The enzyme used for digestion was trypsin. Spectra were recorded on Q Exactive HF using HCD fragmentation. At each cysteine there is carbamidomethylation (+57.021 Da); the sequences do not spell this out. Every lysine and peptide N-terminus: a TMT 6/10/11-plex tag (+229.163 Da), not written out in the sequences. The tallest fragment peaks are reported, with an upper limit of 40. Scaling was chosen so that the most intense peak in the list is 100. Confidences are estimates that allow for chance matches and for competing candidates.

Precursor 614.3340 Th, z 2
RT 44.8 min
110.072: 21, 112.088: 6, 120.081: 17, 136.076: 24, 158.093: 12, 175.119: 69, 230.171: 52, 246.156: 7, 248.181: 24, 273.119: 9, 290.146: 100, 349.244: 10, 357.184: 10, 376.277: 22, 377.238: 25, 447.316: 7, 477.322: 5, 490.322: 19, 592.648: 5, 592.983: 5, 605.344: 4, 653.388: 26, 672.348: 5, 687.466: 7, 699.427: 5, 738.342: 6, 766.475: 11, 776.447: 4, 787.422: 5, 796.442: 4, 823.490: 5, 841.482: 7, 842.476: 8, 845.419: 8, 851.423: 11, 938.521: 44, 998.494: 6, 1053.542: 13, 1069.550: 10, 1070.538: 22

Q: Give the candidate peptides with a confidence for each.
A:
1) FLYLGDDR: near certain

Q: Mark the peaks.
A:
* 290.146 = y2
* 175.119 = y1
* 230.171 = intact tag
* 938.521 = b6
* 653.388 = b3
* 377.238 = b1
* 136.076 = Y immonium
* 490.322 = b2
* 120.081 = F immonium
* 1053.542 = b7
* 158.093 = y1-NH3
* 766.475 = b4
* 851.423 = y7
* 349.244 = a1
* 273.119 = y2-NH3
* 112.088 = R-NH3 immonium
* 738.342 = y6
* 823.490 = b5

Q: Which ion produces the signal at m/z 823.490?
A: m/z 823.490 is assigned as b5, that is, the first 5 residues (FLYLG), charge 1+.